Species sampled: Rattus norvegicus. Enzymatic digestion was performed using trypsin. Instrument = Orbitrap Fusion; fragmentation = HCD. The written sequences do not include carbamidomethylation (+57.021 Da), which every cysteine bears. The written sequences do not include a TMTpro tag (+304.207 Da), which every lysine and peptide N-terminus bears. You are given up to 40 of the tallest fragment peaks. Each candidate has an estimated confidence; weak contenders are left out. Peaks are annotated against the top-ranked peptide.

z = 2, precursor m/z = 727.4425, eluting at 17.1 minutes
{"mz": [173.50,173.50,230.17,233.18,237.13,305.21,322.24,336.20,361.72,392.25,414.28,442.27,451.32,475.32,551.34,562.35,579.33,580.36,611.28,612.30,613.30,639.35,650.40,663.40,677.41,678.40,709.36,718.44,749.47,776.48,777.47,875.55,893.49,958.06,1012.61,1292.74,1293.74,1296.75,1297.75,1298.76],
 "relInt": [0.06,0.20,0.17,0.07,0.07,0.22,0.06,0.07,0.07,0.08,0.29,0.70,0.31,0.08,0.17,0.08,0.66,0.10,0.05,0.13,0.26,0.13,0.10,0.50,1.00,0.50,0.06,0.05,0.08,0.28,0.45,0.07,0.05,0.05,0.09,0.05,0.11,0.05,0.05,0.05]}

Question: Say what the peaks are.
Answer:
m/z 451.32: y1
m/z 580.36: y2
m/z 677.41: y3
m/z 776.48: y4
m/z 875.55: y5
m/z 1012.61: y6
m/z 442.27: b1
m/z 579.33: b2
m/z 678.40: b3
m/z 777.47: b4
m/z 562.35: y2-H2O
m/z 414.28: a1
m/z 551.34: a2
m/z 650.40: a3
m/z 749.47: a4
m/z 718.44: prec-H2O 2+
m/z 237.13: internal HV
m/z 336.20: internal HVV
m/z 305.21: whole tag

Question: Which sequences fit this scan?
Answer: HHVVPEK (0.99)

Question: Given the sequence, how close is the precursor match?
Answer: Computed m/z 727.4422, giving +0.4 ppm error.

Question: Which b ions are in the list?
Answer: b1, b2, b3 and b4.